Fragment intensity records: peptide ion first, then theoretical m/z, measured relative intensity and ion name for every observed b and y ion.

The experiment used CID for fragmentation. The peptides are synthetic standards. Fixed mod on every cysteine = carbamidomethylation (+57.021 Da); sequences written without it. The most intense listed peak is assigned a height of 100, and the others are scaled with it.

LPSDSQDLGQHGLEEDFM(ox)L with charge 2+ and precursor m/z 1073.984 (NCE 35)
413.203 6 b4
426.206 11 y3
500.235 2 b5
541.233 5 y4
617.774 1 y10^2+
628.294 5 b6
646.285 1 y11^2+
670.275 6 y5
674.828 2 b13^2+
739.350 5 b14^2+
743.321 33 b7
760.340 1 y13^2+
799.318 8 y6
803.871 6 b15^2+
824.370 1 y14^2+
856.405 10 b8
861.384 37 b16^2+
867.886 6 y15^2+
912.402 7 y7
913.426 3 b9
925.399 16 y16^2+
934.919 25 b17^2+
968.915 3 y17^2+
969.423 13 y8
1008.436 56 b18^2+
1017.441 44 y18^2+
1041.485 100 b10
1106.482 19 y9
1178.544 23 b11
1234.541 3 y10
1235.565 7 b12
1291.562 40 y11
1348.649 26 b13
1404.646 35 y12
1477.692 23 b14
1519.673 10 y13
1606.734 20 b15
1647.732 2 y14
1721.761 25 b16
1734.764 13 y15
1849.791 2 y16
1868.830 12 b17
1936.823 3 y17

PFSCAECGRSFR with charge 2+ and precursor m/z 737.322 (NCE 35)
245.128 8 b2
322.187 6 y2
332.160 9 b3
391.690 8 y6^2+
409.219 19 y3
456.211 2 y7^2+
492.191 9 b4
533.216 2 b9^2+
563.228 8 b5
565.320 2 y4
571.745 7 y9^2+
576.732 1 b10^2+
615.261 14 y10^2+
622.342 6 y5
650.266 5 b11^2+
688.795 8 y11^2+
692.271 100 b6
782.373 42 y6
852.302 8 b7
911.415 4 y7
982.452 4 y8
1065.424 16 b9
1142.483 1 y9
1152.456 7 b10
1229.515 2 y10
1299.525 25 b11

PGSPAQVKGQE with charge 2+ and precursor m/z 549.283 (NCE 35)
155.081 1 b2
242.114 38 b3
276.119 2 y2
333.140 12 y3
339.166 7 b4
344.685 3 y6^2+
380.203 3 y7^2+
383.216 5 b8^2+
410.203 18 b5
411.727 14 b9^2+
428.730 48 y8^2+
461.235 75 y4
472.246 47 y9^2+
475.756 52 b10^2+
500.757 35 y10^2+
538.262 16 b6
560.304 29 y5
637.330 51 b7
688.362 42 y6
759.400 16 y7
765.425 43 b8
822.447 9 b9
856.452 100 y8
943.484 16 y9
950.505 13 b10
1000.506 15 y10

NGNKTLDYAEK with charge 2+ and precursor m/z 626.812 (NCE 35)
258.132 8 b5^2+
276.155 6 y2
286.115 4 b3
347.193 10 y3
414.210 4 b4
484.258 4 y8^2+
489.238 2 b9^2+
510.256 100 y4
515.257 6 b5
541.280 16 y9^2+
553.759 2 b10^2+
569.791 18 y10^2+
738.367 26 y6
743.368 62 b7
839.415 72 y7
906.432 6 b8
967.509 18 y8
977.469 8 b9
1081.552 2 y9
1106.511 16 b10

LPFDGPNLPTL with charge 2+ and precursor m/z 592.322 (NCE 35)
233.150 6 y2
330.202 81 y3
358.213 8 b3
443.286 6 y4
473.239 14 b4
530.261 28 b5
741.357 6 b7
826.430 3 y8
854.441 100 b8
1052.541 8 b10

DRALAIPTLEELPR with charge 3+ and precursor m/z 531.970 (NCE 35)
272.172 14 y2
320.692 4 b6^2+
322.174 1 y5^2+
369.219 2 b7^2+
378.716 4 y6^2+
385.256 9 y3
419.743 5 b8^2+
456.257 1 b4
476.285 12 b9^2+
477.766 45 y8^2+
514.298 25 y4
527.294 13 b5
540.806 3 b10^2+
569.827 1 y10^2+
605.327 15 b11^2+
640.378 100 b6
643.341 31 y5
661.888 23 y12^2+
710.396 1 b13^2+
756.425 4 y6
838.478 4 b8
857.473 2 y7
951.562 2 b9
954.525 5 y8

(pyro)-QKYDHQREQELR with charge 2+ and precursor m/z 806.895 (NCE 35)
288.203 15 y2
518.225 5 b4
545.304 7 y4
548.286 100 y8^2+
605.800 2 y9^2+
655.283 4 b5
663.297 3 b10^2+
674.347 4 y5
687.331 2 y10^2+
719.839 4 b11^2+
783.342 2 b6
939.443 3 b7
1068.486 6 b8
1095.565 3 y8
1196.544 1 b9
1325.587 17 b10
1438.671 4 b11

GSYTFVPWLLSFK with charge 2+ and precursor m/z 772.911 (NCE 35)
381.213 9 y3
409.172 6 b4
445.760 1 y7^2+
494.297 5 y4
495.295 1 y8^2+
556.240 11 b5
607.381 4 y5
619.353 7 y10^2+
655.309 36 b6
700.884 5 y11^2+
744.400 11 y12^2+
793.461 2 y6
890.513 100 y7
989.582 52 y8
1051.525 5 b9
1136.650 18 y9
1164.609 10 b10
1237.698 6 y10
1251.641 1 b11
1398.709 1 b12

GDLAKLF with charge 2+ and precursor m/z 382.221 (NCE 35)
166.086 35 y1
173.056 27 b2
279.170 7 y2
286.140 44 b3
296.197 77 y5^2+
299.682 3 b6^2+
353.710 14 y6^2+
357.177 14 b4
407.265 54 y3
478.302 100 y4
485.272 6 b5
591.386 79 y5
598.356 28 b6

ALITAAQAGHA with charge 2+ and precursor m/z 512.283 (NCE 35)
185.128 4 b2
227.114 13 y2
242.119 2 y5^2+
284.135 17 y3
298.213 1 b3
313.156 3 y7^2+
355.172 21 y4
399.260 56 b4
420.222 12 y9^2+
467.759 57 b10^2+
470.297 45 b5
476.764 14 y10^2+
483.231 30 y5
541.334 15 b6
554.268 59 y6
625.305 100 y7
669.393 17 b7
726.353 13 y8
740.430 15 b8
797.452 13 b9
839.437 6 y9
934.510 3 b10

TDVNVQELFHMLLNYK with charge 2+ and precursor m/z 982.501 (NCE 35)
310.176 6 y2
316.150 2 b3
424.219 15 y3
430.193 10 b4
529.262 14 b5
537.303 19 y4
589.823 1 y9^2+
592.291 3 b10^2+
650.387 18 y5
657.320 3 b6
714.353 3 b12^2+
718.374 4 y11^2+
767.908 17 y12^2+
770.895 3 b13^2+
781.428 30 y6
786.363 6 b7
824.929 32 y13^2+
827.917 5 b14^2+
874.464 100 y14^2+
899.447 6 b8
909.448 13 b15^2+
918.487 45 y7
931.977 5 y15^2+
1046.515 5 b9
1065.555 45 y8
1178.639 27 y9
1183.574 18 b10
1307.682 31 y10
1314.615 18 b11
1427.699 29 b12
1435.740 42 y11
1534.809 8 y12
1540.783 25 b13
1648.852 3 y13
1654.826 11 b14
1817.889 4 b15

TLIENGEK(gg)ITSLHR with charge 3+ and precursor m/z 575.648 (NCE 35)
215.139 6 b2
512.294 2 y4
556.801 3 b9^2+
607.325 1 b10^2+
613.342 3 y5
634.839 5 y10^2+
699.360 15 y11^2+
755.902 100 y12^2+
812.444 1 y13^2+

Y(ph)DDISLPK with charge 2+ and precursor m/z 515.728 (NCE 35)
244.166 100 y2
357.250 18 y3
359.064 20 b2
394.213 1 y7^2+
444.282 56 y4
474.091 7 b3
557.366 8 y5
587.175 22 b4
672.393 33 y6
674.207 9 b5
787.420 91 y7
884.344 4 b7